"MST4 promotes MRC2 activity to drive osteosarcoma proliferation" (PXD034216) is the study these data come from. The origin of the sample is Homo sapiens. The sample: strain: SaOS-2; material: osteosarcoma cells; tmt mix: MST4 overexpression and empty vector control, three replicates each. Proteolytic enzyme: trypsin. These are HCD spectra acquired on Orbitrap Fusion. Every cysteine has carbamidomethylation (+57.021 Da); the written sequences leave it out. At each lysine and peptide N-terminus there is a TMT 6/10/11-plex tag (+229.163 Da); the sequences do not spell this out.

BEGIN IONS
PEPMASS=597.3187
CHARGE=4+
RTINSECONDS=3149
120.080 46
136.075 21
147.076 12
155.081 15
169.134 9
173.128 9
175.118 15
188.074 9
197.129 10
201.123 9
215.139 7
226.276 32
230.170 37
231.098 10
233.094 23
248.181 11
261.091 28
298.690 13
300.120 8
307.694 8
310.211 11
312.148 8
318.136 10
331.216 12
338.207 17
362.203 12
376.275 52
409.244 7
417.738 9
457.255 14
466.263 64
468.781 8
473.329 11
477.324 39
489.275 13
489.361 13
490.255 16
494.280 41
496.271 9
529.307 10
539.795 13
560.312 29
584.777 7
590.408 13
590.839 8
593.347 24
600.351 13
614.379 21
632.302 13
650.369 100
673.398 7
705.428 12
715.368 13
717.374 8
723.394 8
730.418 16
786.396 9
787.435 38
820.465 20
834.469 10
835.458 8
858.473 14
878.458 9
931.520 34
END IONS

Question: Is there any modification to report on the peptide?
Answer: Nope.

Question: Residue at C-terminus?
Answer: Lysine, symbol K.

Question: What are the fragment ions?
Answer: 376.275 (y1) | 477.324 (y2) | 614.379 (y3) | 307.694 (y3^2) | 834.469 (y5) | 417.738 (y5^2) | 931.520 (y6) | 466.263 (y6^2) | 539.795 (y7^2) | 331.216 (b1) | 494.280 (b2) | 593.347 (b3) | 650.369 (b4) | 878.458 (b6) | 298.690 (y3-H2O^2) | 457.255 (y6-H2O^2) | 155.081 (int GP) | 173.128 (int SL-CO) | 201.123 (int SL) | 231.098 (int TE) | 233.094 (int MT) | 120.080 (immonium F) | 136.075 (immonium Y) | 230.170 (tag ion)

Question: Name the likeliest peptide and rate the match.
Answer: TYVGPMTESLFPGYHTK, probability 0.99

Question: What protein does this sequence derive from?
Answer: Multifunctional procollagen lysine hydroxylase and glycosyltransferase LH3 (PLOD3, O60568), residues 629 to 645.

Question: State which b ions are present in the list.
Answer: b1, b2, b3, b4 and b6.